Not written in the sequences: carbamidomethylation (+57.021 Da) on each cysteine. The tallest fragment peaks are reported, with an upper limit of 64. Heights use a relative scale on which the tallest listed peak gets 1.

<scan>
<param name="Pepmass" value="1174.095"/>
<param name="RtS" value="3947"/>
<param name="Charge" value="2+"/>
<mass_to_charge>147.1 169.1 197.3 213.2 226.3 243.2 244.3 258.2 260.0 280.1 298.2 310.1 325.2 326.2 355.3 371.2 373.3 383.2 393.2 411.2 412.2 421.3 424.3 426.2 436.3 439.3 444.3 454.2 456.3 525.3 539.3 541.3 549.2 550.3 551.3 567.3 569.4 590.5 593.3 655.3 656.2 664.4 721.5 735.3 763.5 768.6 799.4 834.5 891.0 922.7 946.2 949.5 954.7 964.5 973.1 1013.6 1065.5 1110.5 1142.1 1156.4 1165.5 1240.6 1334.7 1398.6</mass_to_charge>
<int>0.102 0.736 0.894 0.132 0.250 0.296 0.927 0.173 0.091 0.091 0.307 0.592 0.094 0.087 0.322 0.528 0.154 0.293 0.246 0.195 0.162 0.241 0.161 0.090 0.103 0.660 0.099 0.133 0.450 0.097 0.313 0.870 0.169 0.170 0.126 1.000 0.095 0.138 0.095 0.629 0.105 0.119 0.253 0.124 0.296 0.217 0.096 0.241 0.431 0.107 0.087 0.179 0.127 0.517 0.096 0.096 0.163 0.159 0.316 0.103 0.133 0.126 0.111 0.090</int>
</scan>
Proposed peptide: PVLEQPVADGEM(+15.99)TPVINPAEPK
Assignment confidence: 0.99
Close rivals: none in contention
PTMs: oxidation on M12
Intensity explained: 66%
Cleavages seen: 17 of 21
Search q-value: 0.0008
Observed mass: 2346.175 Da
Order taken from the database: P1-V2, G10-M12, P14-V15
Peaks accounted for: 567.3 [b5] | 244.3 [y2] | 197.3 [b2] | 541.3 [y5] | 169.1 [a2] | 439.3 [b4] | 655.3 [y6] | 310.1 [b3] | 964.5 [y9] | 891.0 [y17^2] | 355.3 [y3-H2O] | 539.3 [a5] | 763.5 [b7] | 226.3 [y2-H2O] | 421.3 [b4-H2O] | 834.5 [b8] | 768.6 [y7] | 411.2 [a4] | 949.5 [b9] | 550.3 [b5-NH3] | 549.2 [b5-H2O] | 1065.5 [y10] | 373.3 [y3] | 735.3 [a7] | 664.4 [b6] | 656.2 [y6+i] | 147.1 [y1] | 444.3 [y4] | 1398.6 [y13] | 426.2 [y4-H2O]

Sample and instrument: The sample originates from Salmonella phage SPN3US. Sample conditions: material: cells; medium: M9CA medium with glucose. Proteolysis was carried out with trypsin. Source instrument: Orbitrap Fusion Lumos. Fragment m/z values are accurate only to about 0.5.